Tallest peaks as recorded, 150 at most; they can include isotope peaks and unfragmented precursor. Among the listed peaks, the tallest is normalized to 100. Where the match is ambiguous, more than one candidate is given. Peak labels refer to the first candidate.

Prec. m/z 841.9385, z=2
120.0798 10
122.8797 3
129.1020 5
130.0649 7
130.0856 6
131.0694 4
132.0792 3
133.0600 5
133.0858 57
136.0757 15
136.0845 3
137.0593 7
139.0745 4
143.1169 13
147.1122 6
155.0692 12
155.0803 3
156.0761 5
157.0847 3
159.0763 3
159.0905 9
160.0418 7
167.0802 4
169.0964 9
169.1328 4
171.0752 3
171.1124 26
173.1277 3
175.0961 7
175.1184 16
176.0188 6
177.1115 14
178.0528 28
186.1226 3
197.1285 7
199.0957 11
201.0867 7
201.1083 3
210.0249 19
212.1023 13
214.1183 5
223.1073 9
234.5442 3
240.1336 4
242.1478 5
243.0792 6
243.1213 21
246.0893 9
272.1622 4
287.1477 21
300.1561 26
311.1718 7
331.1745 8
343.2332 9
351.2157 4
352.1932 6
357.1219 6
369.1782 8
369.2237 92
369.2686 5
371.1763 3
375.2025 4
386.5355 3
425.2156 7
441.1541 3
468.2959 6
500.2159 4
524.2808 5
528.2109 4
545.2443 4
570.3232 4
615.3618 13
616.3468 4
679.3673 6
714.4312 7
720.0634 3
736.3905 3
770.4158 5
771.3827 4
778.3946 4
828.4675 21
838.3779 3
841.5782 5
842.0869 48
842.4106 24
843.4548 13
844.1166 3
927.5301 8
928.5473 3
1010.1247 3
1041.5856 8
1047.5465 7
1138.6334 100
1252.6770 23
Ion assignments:
120.0798  imm F
143.1169  a2
169.1328  int. VP-CO
171.1124  b2
175.1184  y1
186.1226  int. NV-CO
197.1285  int. VP
201.0867  int. AE
212.1023  int. NP
214.1183  int. NV
246.0893  int. MN
272.1622  a3
300.1561  b3
311.1718  int. PNV
351.2157  y3-H2O
352.1932  y3-NH3
369.2237  y3
425.2156  int. NPNV
468.2959  y4
524.2808  int. PNVNV
528.2109  b5-NH3
545.2443  b5
615.3618  y5
714.4312  y6
828.4675  y7
838.3779  b8-NH3
927.5301  y8
1041.5856  y9
1138.6334  y10
1252.6770  y11
Matches:
  VAEMNPNVNVFVPPR | 99%
Modified residues: none
Formula: C75H119N21O21S
Theoretical neutral mass: 1681.8610 Da
Intensity explained: 46%
Bonds covered: 12 of 14
Protein: Immunoglobulin heavy constant mu (Ighm, P01872)
Protein positions: 106-120
Protein's organism: Mus musculus
Termini: one end was not made by the enzyme
Residues the ladder does not order: V1-A2

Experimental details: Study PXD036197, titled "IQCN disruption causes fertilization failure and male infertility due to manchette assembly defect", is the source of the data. Source species: Mus musculus. The study examines how loss of the IQ-motif protein IQCN causes sperm head defects and fertilization failure. Calmodulin was immunoprecipitated from testes of wild-type and Iqcn knockout mice (two per group) and co-precipitated proteins were quantified label-free by LC-MS to find calmodulin-binding proteins altered by IQCN loss. Protease for the digest: trypsin. Recorded on Q Exactive HF. Fragment peaks have been charge-reduced to 1+ wherever their charge could be determined.